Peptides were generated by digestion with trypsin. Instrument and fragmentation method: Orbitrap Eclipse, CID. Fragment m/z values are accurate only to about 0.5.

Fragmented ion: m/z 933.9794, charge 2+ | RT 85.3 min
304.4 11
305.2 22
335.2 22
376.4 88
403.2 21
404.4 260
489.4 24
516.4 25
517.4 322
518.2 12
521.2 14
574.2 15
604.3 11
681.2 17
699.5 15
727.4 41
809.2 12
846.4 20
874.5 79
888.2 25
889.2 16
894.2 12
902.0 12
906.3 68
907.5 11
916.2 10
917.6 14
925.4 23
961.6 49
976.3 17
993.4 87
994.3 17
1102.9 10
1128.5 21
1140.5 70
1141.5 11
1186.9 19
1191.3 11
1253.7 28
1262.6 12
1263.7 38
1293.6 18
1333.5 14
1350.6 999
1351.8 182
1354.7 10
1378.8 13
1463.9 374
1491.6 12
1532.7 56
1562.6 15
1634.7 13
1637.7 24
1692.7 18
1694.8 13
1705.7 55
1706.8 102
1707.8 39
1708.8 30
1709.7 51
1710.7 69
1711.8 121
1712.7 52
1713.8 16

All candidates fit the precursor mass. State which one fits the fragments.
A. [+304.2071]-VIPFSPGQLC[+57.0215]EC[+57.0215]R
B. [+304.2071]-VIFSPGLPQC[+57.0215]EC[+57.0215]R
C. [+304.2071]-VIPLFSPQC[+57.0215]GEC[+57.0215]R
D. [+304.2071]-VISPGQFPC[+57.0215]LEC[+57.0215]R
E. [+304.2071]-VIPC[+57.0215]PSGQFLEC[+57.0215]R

Option: C; peptide: [+304.2071]-VIPLFSPQC[+57.0215]GEC[+57.0215]R. Count of matched b and y ions: 8 for A, 7 for B, 18 for C, 9 for D and 8 for E.

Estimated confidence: 0.99
Fragment assignments:
ion	m/z
y2	335.2
a1	376.4
b1	404.4
a2	489.4
b2	517.4
b2 iso1	518.2
b4	727.4
b5	874.5
y7-H2O	888.2
y7-H2O iso1	889.2
y7	906.3
y7 iso1	907.5
b6	961.6
y8	993.4
y8 iso1	994.3
y9	1140.5
y9 iso1	1141.5
y10	1253.7
y11	1350.6
y11 iso1	1351.8
y12	1463.9
b11	1532.7